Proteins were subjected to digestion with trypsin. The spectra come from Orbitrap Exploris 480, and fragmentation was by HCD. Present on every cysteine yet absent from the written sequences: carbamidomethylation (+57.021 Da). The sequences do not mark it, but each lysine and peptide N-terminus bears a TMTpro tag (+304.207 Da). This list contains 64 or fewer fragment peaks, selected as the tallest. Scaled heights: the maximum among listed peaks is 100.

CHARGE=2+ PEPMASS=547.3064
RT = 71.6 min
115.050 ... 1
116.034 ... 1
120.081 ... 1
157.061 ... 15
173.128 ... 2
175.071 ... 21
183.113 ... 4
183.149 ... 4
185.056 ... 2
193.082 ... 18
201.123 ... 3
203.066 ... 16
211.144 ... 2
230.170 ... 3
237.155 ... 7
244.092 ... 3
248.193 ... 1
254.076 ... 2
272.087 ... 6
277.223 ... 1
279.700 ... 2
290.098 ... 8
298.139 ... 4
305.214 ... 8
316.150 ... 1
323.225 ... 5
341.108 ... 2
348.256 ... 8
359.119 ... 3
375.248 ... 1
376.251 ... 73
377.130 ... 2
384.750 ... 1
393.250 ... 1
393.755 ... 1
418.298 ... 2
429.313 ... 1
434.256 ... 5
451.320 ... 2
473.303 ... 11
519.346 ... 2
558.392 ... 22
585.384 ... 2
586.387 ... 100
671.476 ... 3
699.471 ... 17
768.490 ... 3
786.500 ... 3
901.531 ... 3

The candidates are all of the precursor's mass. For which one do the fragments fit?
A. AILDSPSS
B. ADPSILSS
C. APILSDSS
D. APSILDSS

C, namely APILSDSS.

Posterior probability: 0.99
Annotation:
193.082 → y2
376.251 → b1
473.303 → b2
586.387 → b3
699.471 → b4
786.500 → b5
901.531 → b6
175.071 → y2-18
290.098 → y3-18
377.130 → y4-18
768.490 → b5-18
348.256 → a1
558.392 → a3
671.476 → a4
173.128 → int. LS-28
183.113 → int. LS-18
183.149 → int. PI-28
185.056 → int. SD-18
201.123 → int. LS
203.066 → int. SD
211.144 → int. PI
298.139 → int. LSD-18
316.150 → int. LSD
305.214 → intact tag